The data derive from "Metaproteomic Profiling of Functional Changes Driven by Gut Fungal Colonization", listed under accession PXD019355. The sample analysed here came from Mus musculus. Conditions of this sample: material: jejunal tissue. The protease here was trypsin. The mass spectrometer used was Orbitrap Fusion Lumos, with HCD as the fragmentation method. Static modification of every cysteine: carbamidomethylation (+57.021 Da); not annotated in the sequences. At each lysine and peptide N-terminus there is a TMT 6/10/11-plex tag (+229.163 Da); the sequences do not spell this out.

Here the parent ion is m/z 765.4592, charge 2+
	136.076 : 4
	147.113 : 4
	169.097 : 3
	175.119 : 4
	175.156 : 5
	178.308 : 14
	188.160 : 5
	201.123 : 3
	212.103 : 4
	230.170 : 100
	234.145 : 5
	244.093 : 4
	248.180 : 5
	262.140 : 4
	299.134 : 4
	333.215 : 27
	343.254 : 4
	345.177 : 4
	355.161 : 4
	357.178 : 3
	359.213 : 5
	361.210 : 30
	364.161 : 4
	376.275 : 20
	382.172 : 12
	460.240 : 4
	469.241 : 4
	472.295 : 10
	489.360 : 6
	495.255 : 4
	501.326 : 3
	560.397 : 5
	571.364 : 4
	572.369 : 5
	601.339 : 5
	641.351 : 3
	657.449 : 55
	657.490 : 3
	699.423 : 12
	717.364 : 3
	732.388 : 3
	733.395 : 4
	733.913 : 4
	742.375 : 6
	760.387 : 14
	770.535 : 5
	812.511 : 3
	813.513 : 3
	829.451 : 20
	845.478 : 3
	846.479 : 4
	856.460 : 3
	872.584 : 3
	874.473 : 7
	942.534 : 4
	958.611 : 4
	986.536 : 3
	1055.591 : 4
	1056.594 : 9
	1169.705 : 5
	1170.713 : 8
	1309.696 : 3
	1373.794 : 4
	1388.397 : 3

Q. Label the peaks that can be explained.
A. 376.275 [y1]; 489.360 [y2]; 560.397 [y3]; 657.449 [y4]; 770.535 [y5]; 958.611 [y7]; 1169.705 [y9]; 361.210 [b1]; 760.387 [b5]; 742.375 [b5-H2O]; 333.215 [a1]; 732.388 [a5]; 299.134 [int PNS]; 230.170 [tag ion]

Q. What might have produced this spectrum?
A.
- MPNSTIPALK: 0.99

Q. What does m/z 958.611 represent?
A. The ion observed at m/z 958.611 is y7. It represents the last 7 residues (STIPALK), charge 1+.

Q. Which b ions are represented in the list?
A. b1 and b5.

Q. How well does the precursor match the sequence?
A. That is an error of -0.9 ppm, since the calculated m/z is 765.4599.

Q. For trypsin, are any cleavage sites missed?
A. Count: 0.